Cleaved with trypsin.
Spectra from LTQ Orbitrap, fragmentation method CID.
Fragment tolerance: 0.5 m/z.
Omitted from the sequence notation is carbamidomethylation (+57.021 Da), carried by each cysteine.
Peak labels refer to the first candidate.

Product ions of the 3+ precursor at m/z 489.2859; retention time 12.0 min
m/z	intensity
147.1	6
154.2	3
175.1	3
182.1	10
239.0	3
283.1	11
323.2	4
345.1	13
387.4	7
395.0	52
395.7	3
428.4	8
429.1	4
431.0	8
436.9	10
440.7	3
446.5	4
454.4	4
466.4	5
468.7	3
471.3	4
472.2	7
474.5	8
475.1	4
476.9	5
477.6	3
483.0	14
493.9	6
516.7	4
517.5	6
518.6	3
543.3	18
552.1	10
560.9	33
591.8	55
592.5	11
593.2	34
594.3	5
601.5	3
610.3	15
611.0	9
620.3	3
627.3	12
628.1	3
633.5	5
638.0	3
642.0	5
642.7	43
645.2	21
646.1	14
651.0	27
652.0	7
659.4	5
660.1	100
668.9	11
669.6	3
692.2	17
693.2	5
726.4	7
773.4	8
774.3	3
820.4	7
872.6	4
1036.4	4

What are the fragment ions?
- y1+, 147.1
- y3+, 345.1
- y6+, 645.2
- y7+, 773.4
- y7++, 387.4
- y8+, 872.6
- y8++, 436.9
- y11++, 543.3
- y12++, 591.8
- y12+++, 395.0
- y13++, 642.7
- b13++, 611.0
- b14++, 660.1
- y6-H2O+, 627.3
- y14-H2O++, 668.9
- y6-H2O+ isotope, 628.1
- y7+ isotope, 774.3

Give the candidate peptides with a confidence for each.
#1 [Gln->pyro-Glu]-QATPGGVVKKGDVVK	99%

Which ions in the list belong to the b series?
b13 and b14.

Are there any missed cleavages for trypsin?
Missed cleavages: 2; C-terminal to K9 and K10.

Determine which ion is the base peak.
m/z 660.1 corresponds to b14++, i.e. the first 14 residues (QATPGGVVKKGDVV), charge 2+.

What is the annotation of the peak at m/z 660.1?
The ion b14++ gives the peak at m/z 660.1; it corresponds to the first 14 residues (QATPGGVVKKGDVV), charge 2+.